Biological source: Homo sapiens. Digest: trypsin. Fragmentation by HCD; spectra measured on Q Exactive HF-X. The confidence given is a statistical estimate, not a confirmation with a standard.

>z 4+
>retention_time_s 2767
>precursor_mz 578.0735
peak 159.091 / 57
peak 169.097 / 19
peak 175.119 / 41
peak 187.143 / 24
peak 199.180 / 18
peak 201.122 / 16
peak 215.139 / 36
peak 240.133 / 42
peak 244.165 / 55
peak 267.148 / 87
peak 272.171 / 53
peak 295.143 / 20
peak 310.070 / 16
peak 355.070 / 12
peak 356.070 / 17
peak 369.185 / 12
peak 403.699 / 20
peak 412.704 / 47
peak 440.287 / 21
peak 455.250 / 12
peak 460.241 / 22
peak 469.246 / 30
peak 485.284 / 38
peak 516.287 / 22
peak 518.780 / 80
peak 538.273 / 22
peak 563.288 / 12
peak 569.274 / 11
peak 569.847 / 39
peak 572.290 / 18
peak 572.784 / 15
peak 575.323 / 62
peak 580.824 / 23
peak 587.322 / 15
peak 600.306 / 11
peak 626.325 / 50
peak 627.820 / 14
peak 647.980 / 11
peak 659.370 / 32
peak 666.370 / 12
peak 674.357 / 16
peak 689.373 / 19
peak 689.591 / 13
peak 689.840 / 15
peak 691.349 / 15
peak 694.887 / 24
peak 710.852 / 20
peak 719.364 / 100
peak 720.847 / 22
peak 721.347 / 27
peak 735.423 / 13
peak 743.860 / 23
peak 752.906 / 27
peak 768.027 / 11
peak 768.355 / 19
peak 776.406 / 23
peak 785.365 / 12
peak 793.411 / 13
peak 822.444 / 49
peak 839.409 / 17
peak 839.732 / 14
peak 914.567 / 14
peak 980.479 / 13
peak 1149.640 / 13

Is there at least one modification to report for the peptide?
No modifications to list.

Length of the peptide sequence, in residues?
Length: 22 residues.

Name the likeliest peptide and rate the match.
- QRDISHSIVLPAAVSSAHPVPK: 0.99

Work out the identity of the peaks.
[(244.17, "y2"), (440.29, "y4"), (735.42, "y7"), (822.44, "y8"), (580.82, "y12++"), (600.31, "b5"), (369.19, "b6++"), (412.70, "b7++"), (469.25, "b8++"), (518.78, "b9++"), (1149.64, "b10"), (575.32, "b10++"), (659.37, "b12++"), (694.89, "b13++"), (689.37, "b20+++"), (719.36, "b6-H2O"), (403.70, "b7-H2O++"), (460.24, "b8-H2O++"), (240.13, "PAA internal")]

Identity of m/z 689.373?
That peak, m/z 689.373, is b20+++: the first 20 residues (QRDISHSIVLPAAVSSAHPV), charge 3+.